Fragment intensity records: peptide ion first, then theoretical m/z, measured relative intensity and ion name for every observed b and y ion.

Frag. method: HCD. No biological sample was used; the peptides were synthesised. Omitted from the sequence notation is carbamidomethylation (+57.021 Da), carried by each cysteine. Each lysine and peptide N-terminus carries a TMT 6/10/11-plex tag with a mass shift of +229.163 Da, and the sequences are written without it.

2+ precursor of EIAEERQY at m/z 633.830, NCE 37
182.081 10 y1
310.140 6 y2
359.213 50 b1
466.241 31 y3
472.297 41 b2
479.264 59 b6++
543.334 61 b3
595.283 63 y4
672.377 100 b4
724.326 7 y5
795.363 26 y6
801.419 50 b5
908.447 43 y7
957.520 4 b6

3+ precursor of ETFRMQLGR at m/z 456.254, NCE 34
175.119 100 y1
232.140 27 y2
302.665 7 y5++
359.213 30 b1
380.716 7 y6++
382.219 47 b4++
447.739 13 b5++
454.250 20 y7++
460.260 87 b2
473.283 53 y4
504.774 60 y8++
511.768 63 b6++
568.310 27 b7++
596.821 67 b8++
604.324 63 y5
607.329 37 b3

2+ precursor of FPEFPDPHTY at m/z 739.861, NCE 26
283.129 2 y2
377.239 12 b1
420.188 4 y3
517.241 59 y4
598.801 14 b8++
603.334 5 b3
649.324 12 b9++
729.320 2 y6
750.402 9 b4
876.389 1 y7
962.482 100 b6
1059.535 3 b7
1102.484 2 y9

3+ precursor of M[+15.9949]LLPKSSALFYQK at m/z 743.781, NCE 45
376.276 100 y1
377.206 34 b1
490.290 14 b2
504.334 63 y2
603.374 12 b3
616.378 6 b7++
651.896 5 b8++
667.398 68 y3
700.427 29 b4
708.438 3 b9++
765.458 7 y9++
813.985 35 y10++
814.466 80 y4
870.527 7 y11++
927.550 31 y5
998.587 19 y6
1085.619 20 y7
1172.651 24 y8
1626.962 5 y10

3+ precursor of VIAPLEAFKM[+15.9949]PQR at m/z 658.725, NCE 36
175.119 45 y1
303.178 1 y2
329.239 79 b1
400.230 24 y3
442.323 57 b2
452.765 1 y5++
513.360 100 b3
526.300 2 y6++
547.266 3 y4
561.818 15 y7++
610.413 2 b4
714.455 45 b9++
723.497 22 b5
731.408 18 y10++
766.926 11 y11++
787.973 11 b10++
823.469 18 y12++
852.539 30 b6
900.528 8 b12++
904.524 3 y5
923.576 13 b7
1051.592 1 y6
1070.645 7 b8
1122.629 2 y7
1251.672 1 y8
1461.809 4 y10